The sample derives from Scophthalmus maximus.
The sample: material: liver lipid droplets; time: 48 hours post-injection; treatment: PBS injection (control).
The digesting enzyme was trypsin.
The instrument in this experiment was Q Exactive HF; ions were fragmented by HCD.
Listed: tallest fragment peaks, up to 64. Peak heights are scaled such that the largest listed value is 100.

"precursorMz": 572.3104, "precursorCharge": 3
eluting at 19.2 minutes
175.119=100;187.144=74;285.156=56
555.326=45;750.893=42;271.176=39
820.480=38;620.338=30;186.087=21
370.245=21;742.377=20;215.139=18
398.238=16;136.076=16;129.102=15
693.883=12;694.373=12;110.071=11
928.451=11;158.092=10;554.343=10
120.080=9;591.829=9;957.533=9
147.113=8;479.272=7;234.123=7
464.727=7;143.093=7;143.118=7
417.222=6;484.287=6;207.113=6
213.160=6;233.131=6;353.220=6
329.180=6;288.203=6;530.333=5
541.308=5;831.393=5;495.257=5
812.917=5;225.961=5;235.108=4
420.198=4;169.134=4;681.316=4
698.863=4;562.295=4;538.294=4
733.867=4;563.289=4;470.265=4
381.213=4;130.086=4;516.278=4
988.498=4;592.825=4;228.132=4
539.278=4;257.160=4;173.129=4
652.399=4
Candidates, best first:
1. TINFGPQHPAAHGVLR 0.99
Chemical formula: C77H119N25O20
Error: +1.8 ppm
Cleavages seen: 8 of 15
Termini: one end was not made by the enzyme
Residues the ladder does not order: T1-I2, P6-Q7, P9-V14
Marked peaks:
110.071,imm H
120.080,imm F
158.092,y(1)-NH3
175.119,y(1)
187.144,a(2)
213.160,internal VL
215.139,b(2)
228.132,internal IN
271.176,y(2)-NH3
288.203,y(2)
329.180,b(3)
370.245,y(3)-NH3
420.198,internal GPQH
479.272,y(9)++
591.829,y(11)++
620.338,y(12)++
693.883,y(13)++
742.377,y(14)-NH3++
750.893,y(14)++
820.480,y(8)
957.533,y(9)